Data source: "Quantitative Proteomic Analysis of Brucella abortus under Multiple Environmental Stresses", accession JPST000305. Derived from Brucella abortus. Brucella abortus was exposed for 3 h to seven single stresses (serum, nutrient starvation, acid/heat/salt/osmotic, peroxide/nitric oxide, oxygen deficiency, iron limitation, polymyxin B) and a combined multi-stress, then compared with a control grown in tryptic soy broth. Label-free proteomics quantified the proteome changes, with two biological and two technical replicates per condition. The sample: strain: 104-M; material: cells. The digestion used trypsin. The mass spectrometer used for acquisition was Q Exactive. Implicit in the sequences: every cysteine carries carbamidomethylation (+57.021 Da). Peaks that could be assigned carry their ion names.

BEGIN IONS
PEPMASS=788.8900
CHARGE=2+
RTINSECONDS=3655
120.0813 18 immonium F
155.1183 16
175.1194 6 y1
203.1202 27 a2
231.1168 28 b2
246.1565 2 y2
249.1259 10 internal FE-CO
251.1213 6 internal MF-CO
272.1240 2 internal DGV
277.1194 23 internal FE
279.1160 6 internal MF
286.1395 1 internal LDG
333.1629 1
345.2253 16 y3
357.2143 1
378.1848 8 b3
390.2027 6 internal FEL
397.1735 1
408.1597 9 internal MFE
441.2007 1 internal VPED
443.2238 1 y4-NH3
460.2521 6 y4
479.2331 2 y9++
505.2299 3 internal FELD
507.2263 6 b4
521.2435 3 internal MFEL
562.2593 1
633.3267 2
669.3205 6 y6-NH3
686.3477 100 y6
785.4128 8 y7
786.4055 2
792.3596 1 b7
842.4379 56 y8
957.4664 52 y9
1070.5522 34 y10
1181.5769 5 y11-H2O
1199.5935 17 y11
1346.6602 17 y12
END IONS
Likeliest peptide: VMFELDGVPEDVAR
Est. probability: 99%
Mods: none
Theoretical neutral mass: 1575.7603 Da
Error: +3.3 ppm
Explained intensity: 95%
Taxon: Brucella abortus
Residues the ladder does not order: V1-M2, P9-E10